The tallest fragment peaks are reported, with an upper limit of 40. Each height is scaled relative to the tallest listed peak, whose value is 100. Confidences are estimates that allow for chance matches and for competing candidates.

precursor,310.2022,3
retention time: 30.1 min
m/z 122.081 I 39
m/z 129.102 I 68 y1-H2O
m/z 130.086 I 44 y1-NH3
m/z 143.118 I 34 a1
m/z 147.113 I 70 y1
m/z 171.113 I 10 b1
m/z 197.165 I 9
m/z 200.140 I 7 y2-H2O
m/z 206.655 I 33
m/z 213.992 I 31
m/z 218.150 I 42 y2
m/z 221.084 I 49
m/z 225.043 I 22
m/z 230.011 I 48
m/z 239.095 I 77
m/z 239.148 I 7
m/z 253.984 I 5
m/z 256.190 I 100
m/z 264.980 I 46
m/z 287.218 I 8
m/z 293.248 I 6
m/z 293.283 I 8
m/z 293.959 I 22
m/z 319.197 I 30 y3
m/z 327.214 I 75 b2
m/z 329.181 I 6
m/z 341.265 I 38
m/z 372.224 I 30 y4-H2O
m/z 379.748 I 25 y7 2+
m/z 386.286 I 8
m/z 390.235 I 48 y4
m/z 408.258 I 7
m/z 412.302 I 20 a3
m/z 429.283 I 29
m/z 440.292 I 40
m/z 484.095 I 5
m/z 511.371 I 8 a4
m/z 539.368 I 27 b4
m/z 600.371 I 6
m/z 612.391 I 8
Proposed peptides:
1. (ac)-KRIVATAK - 99%
Modifications: acetylation on the N-terminus | Formula: C41H77N13O11 | Explained intensity: 45% | Stretches of unproven order: I3-V4

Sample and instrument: The sample derives from Homo sapiens. The spectra were recorded with HCD fragmentation.